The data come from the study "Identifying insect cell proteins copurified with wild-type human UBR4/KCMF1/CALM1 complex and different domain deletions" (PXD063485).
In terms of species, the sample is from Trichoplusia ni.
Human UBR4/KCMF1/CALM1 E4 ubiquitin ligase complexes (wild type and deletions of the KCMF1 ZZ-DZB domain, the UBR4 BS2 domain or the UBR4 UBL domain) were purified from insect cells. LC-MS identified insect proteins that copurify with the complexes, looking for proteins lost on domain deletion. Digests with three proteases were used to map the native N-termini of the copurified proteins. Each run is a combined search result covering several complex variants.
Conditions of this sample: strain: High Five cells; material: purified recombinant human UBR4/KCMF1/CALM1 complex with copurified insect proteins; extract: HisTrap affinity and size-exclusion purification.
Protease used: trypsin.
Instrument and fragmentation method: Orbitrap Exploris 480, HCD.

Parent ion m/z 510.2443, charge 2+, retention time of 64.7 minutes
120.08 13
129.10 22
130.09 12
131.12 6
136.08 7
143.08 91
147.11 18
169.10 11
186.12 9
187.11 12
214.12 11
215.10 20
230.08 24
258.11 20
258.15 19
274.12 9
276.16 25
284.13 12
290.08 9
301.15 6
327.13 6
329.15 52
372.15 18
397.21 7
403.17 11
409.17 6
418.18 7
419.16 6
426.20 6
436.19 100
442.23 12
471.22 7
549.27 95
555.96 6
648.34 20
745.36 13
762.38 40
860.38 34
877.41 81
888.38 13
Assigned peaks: 436.19 (y(3)); 549.27 (y(4)); 143.08 (b(1)); 877.41 (y(7)); 329.15 (DNV internal); 762.38 (y(6)); 860.38 (y(7)-NH3); 276.16 (y(2)); 230.08 (DN internal); 129.10 (y(1)-H2O); 258.11 (b(2)); 648.34 (y(5)); 258.15 (y(2)-H2O); 147.11 (y(1)); 372.15 (b(3)); 745.36 (y(6)-NH3); 130.09 (y(1)-NH3); 442.23 (DNVL internal); 214.12 (NV internal); 403.17 (LC(+57.02)E internal); 290.08 (C(+57.02)E internal); 186.12 (NV-CO internal); 274.12 (LC(+57.02) internal); 418.18 (y(3)-H2O); 471.22 (b(4)); 419.16 (y(3)-NH3)
Best hit: (+43.01)-VDNVLC(+57.02)EK 85%
Monoisotopic mass: 1018.4753 Da | Precursor mass error: -1.3 ppm | Bond coverage: 7 of 7 | From protein: Protein LSM12 homolog A-like (LOC113491639, A0A7E5V8A1) | Position in protein: 148-155 | Measured neutral mass: 1018.474 Da